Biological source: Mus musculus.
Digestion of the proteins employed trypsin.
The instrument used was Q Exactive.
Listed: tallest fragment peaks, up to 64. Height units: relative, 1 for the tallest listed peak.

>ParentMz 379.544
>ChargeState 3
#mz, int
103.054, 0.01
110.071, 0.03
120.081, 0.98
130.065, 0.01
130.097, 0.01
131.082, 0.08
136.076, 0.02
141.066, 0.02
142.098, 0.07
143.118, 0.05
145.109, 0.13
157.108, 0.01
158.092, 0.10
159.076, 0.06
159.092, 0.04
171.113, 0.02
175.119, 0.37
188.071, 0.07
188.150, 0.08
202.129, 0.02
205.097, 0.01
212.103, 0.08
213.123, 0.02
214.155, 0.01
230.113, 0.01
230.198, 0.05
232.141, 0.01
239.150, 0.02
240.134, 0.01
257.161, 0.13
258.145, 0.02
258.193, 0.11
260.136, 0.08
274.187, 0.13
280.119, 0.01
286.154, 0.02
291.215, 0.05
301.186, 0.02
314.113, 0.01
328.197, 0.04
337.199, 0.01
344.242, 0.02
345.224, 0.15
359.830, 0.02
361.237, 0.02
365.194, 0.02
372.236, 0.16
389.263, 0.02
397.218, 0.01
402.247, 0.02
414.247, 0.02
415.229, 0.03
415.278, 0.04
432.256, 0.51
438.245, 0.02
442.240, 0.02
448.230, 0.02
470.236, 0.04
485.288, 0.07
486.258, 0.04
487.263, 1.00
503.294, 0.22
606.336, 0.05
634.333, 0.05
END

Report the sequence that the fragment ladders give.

The precursor ion at m/z 379.544 carries charge 3+, so its neutral mass is 1135.610 Da.

y ladder as read from the C-terminus, with water plus a proton (19.018) as the base:
y1 175.119: +156.101 = R
y2 274.187: +99.068 = V
y3 345.224: +71.037 = A
y4 432.256: +87.032 = S
y5 503.294: +71.038 = A
MH+ - last y ion: 633.32 = a gap that this step does not resolve

b series, read from the N-terminus, starting from a proton (1.007):
b1 258.193: +257.186 = L/I with the terminal +144.10
b2 372.236: +114.043 = N
b3 487.263: +115.027 = D
b4 634.333: +147.070 = F

Match: (itraq4)-LNDFASAVR, calculated mass 1135.611 Da. These steps cannot tell L from I.

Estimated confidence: 0.99
Fragment annotation: 175.119: y1 +R; 274.187: y2 +V; 345.224: y3 +A; 432.256: y4 +S; 503.294: y5 +A; 258.193: b1 +(itraq4)-L; 372.236: b2 +N; 487.263: b3 +D; 634.333: b4 +F; 157.108: y1-18; 158.092: y1-17; 257.161: y2-17; 328.197: y3-17; 414.247: y4-18; 415.229: y4-17; 485.288: y5-18; 470.236: b3-17; 230.198: a1; 344.242: a2; 606.336: a4; 131.082: internal AS-28; 141.066: internal AS-18; 143.118: internal AV-28; 159.076: internal AS; 171.113: internal AV; 212.103: internal ASA-18; 230.113: internal ASA; 240.134: internal SAV-18; 258.145: internal SAV; 120.081: imm F; 145.109: cleaved tag